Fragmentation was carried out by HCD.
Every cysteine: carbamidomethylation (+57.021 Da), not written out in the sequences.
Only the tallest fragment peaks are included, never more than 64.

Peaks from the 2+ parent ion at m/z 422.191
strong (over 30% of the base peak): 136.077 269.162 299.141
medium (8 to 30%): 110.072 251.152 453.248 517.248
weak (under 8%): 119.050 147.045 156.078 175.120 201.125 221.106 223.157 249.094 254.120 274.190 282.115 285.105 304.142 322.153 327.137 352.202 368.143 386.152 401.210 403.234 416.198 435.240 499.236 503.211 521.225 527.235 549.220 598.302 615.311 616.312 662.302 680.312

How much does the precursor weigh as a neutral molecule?
The m/z less the proton mass (1.00728), all multiplied by 2, is 842.367 Da.

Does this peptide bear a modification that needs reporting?
The answer is yes: oxidation on M4.

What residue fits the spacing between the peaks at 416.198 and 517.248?
That is a gap of 101.050, so it matches threonine (T) (residue mass 101.048).

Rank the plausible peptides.
YYTM[Oxidation]HL 95%

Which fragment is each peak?
136.077 = imm. Y | 269.162 = y_2 | 299.141 = a_2 | 517.248 = y_4 | 453.248 = y_4-CH4SO | 110.072 = imm. H | 251.152 = y_2-H2O | 616.312 = y_5-CH4SO | 386.152 = int TM[Oxidation]H | 680.312 = y_5 | 662.302 = y_5-H2O | 416.198 = y_3 | 352.202 = y_3-CH4SO | 368.143 = int TM[Oxidation]H-H2O | 499.236 = y_4-H2O | 285.105 = int M[Oxidation]H | 549.220 = int YTM[Oxidation]H | 249.094 = int TM[Oxidation] | 327.137 = b_2

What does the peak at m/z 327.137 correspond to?
You are looking at b_2 at m/z 327.137, which corresponds to the first 2 residues (YY), charge 1+.

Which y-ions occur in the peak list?
y2, y3, y4 and y5.

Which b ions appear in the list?
b2.